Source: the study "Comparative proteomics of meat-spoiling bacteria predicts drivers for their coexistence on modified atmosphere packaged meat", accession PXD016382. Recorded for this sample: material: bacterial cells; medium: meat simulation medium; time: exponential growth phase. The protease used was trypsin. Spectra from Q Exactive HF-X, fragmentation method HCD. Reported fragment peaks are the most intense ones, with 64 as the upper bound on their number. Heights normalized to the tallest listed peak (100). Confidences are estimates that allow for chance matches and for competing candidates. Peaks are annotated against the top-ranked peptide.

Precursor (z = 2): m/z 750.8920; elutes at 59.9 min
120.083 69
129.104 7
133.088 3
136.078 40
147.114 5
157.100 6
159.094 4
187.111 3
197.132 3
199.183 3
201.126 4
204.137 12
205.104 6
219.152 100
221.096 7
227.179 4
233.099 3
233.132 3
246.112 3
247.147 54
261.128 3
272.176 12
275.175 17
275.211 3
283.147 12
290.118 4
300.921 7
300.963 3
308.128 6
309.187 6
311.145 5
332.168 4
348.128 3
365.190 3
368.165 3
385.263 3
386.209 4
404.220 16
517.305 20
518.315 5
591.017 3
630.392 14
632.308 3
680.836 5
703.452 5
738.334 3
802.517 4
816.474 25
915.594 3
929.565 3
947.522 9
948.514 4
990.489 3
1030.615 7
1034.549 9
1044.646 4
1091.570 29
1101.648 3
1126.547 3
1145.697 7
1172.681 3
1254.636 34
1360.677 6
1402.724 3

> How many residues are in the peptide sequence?
Length: 13 residues.

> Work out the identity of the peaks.
147.114 y1+, 204.137 y2+, 275.175 y3+, 404.220 y4+, 517.305 y5+, 630.392 y6+, 816.474 y7+, 947.522 y8+, 1034.549 y9+, 1091.570 y10+, 1254.636 y11+, 247.147 b2+, 129.104 y1-H2O+, 187.111 y2-NH3+, 386.209 y4-H2O+, 219.152 a2+, 199.183 internal LL-CO, 221.096 internal YG, 227.179 internal LL, 283.147 internal FY-CO, 290.118 internal YGS-H2O, 308.128 internal YGS, 311.145 internal FY, 368.165 internal FYG, 120.083 immonium F, 136.078 immonium Y, 159.094 immonium W

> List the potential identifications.
  VFYGSMWLLEAGK [99%]

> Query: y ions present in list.
y1, y2, y3, y4, y5, y6, y7, y8, y9, y10 and y11.

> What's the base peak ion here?
The peak at m/z 219.152 belongs to a2+, i.e. the first 2 residues (VF), charge 1+, minus CO.

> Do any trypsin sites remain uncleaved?
No.